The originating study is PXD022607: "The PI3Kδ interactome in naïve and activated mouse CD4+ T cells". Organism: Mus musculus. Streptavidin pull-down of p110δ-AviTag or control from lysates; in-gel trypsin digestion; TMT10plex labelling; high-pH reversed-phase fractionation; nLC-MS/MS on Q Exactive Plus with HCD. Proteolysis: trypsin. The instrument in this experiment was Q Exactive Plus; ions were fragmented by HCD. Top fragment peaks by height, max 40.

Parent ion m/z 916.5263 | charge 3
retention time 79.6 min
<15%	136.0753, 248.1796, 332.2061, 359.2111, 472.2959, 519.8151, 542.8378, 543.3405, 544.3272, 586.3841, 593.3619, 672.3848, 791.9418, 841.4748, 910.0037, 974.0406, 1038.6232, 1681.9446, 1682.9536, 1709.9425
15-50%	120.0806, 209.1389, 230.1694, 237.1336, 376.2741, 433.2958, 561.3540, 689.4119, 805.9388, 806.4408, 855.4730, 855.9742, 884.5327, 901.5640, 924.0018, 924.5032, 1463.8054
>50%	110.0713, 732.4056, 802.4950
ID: (tmt)-ERVPFILTYDFVHVIQQGK(tmt) [99%]
Modifications: a TMT 6/10/11-plex tag on the N-terminus and a TMT 6/10/11-plex tag on K19 | Theoretical neutral mass: 2746.5576 Da | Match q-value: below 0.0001 | Precursor neutral mass: 2746.557 Da | Order not fixed by the main ion series: R2-L7, Y9-D10
What each peak is: y1 376.2741, y2 433.2958, y3 561.3540, y4 689.4119, y5 802.4950, y6 901.5640, y7 1038.6232, y7++ 519.8151, b1 359.2111, b7++ 542.8378, b8++ 593.3619, b10 1463.8054, b10++ 732.4056, b11++ 805.9388, b12 1709.9425, b12++ 855.4730, b13++ 924.0018, y3-H2O 543.3405, y3-NH3 544.3272, y4-NH3 672.3848, y6-NH3 884.5327, b5-NH3 841.4748, a3 586.3841, a12 1681.9446, int VH-CO 209.1389, int VH 237.1336, Imm-H 110.0713, Imm-F 120.0806, Imm-Y 136.0753, tag ion 230.1694, b11++ iso1 806.4408, b12++ iso1 855.9742, b13++ iso1 924.5032, a12 iso1 1682.9536